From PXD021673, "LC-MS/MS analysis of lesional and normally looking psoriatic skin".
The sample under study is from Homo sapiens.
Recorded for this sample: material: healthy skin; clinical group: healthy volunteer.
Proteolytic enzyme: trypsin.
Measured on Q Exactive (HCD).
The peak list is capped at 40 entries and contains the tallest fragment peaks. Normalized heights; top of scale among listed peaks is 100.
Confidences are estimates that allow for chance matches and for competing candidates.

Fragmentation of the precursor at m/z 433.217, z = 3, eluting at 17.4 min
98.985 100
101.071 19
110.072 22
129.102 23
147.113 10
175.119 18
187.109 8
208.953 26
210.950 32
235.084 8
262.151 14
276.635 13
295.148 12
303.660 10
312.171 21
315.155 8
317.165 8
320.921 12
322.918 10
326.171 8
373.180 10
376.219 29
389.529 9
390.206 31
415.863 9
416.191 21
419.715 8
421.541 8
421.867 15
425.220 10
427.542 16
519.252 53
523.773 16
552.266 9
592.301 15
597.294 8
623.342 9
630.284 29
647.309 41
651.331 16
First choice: NHRGSVQEQSR
Probability: 99%
Could also be: nothing close
PTMs: none
Calculated monoisotopic mass: 1296.6283 Da
Intensity explained: 49%
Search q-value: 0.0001
Protein's organism: Homo sapiens
Observed mass: 1296.629 Da
Residues the ladder does not order: R3-S5
Peak annotations:
98.985 100 ?
101.071 19 imm Q
110.072 22 imm H
129.102 23 ?
147.113 10 ?
175.119 18 y1
187.109 8 internal SV
208.953 26 ?
210.950 32 ?
235.084 8 b2-NH3
262.151 14 y2
276.635 13 b5^2+
295.148 12 ?
303.660 10 ?
312.171 21 ?
315.155 8 y5-H2O^2+
317.165 8 b6-H2O^2+
320.921 12 ?
322.918 10 ?
326.171 8 b6^2+
373.180 10 y3-NH3
376.219 29 ?
389.529 9 ?
390.206 31 y3
415.863 9 ?
416.191 21 ?
419.715 8 ?
421.541 8 ?
421.867 15 ?
425.220 10 ?
427.542 16 parent-NH3^3+
519.252 53 y4
523.773 16 y9^2+
552.266 9 b5
592.301 15 y10^2+
597.294 8 ?
623.342 9 ?
630.284 29 y5-NH3
647.309 41 y5
651.331 16 b6